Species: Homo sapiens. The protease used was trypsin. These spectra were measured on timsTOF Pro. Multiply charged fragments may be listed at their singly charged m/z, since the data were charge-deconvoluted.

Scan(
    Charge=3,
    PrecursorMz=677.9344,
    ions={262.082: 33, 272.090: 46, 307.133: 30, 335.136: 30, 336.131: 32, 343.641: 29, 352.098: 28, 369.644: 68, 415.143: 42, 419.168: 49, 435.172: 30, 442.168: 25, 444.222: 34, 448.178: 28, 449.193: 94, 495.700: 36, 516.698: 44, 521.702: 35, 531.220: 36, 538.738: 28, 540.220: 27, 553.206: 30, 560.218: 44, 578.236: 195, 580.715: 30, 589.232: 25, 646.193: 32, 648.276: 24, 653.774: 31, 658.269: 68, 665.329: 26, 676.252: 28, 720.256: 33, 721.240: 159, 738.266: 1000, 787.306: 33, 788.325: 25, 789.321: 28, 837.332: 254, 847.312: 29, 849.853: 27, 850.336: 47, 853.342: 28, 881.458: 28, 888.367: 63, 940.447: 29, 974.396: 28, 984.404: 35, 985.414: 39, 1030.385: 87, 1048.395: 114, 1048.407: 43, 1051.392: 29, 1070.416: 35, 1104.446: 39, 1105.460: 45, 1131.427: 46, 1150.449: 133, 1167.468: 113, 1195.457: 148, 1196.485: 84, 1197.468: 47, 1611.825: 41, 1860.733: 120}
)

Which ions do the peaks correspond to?
y3: 449.19
y4: 578.24
y5: 738.27
y6: 837.33
y6^2: 419.17
y7: 984.40
y13: 1860.73
b3: 335.14
b5: 658.27
b6: 787.31
b7: 888.37
b8: 1048.40
b9: 1195.46
y4-H2O: 560.22
y5-H2O: 720.26
y5-NH3: 721.24
b8-H2O: 1030.39
b9-H2O^2: 589.23
a9: 1167.47
y7+i: 985.41

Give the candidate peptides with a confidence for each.
GNYWHETC[+57.0215]FVC[+57.0215]ENC[+57.0215]R (confident, 99%)

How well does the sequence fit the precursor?
The error is -0.4 ppm relative to the theoretical m/z of 677.9347.

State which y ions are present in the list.
y3, y4, y5, y6, y7 and y13.

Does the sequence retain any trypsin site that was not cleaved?
None.